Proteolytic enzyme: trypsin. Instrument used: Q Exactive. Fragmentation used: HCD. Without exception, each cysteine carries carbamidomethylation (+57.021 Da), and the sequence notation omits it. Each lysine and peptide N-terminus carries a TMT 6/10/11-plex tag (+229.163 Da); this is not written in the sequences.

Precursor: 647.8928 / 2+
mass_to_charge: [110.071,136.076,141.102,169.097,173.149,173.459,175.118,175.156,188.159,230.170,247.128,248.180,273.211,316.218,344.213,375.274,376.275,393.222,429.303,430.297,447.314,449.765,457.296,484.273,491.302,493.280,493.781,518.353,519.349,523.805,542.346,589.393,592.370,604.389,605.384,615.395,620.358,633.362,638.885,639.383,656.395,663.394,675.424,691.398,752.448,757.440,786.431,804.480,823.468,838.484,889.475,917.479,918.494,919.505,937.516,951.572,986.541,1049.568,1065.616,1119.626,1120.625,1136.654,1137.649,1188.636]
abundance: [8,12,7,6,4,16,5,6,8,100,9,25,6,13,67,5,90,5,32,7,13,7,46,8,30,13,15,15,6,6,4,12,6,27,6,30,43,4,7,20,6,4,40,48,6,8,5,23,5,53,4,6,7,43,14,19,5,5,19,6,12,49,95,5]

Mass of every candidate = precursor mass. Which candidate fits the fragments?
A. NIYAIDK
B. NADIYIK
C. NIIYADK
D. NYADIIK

A, NIYAIDK. Matched b and y fragment ions: 12 for A, 4 for B, 8 for C and 4 for D.

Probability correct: 0.99
Fragment matches: 136.076 Y immonium, 230.170 cleaved tag, 316.218 a1, 344.213 b1, 376.275 y1, 429.303 a2, 457.296 b2, 491.302 y2, 592.370 a3, 604.389 y3, 620.358 b3, 638.885 p-H2O^2+, 639.383 p-NH3^2+, 675.424 y4, 691.398 b4, 804.480 b5, 838.484 y5, 919.505 b6, 951.572 y6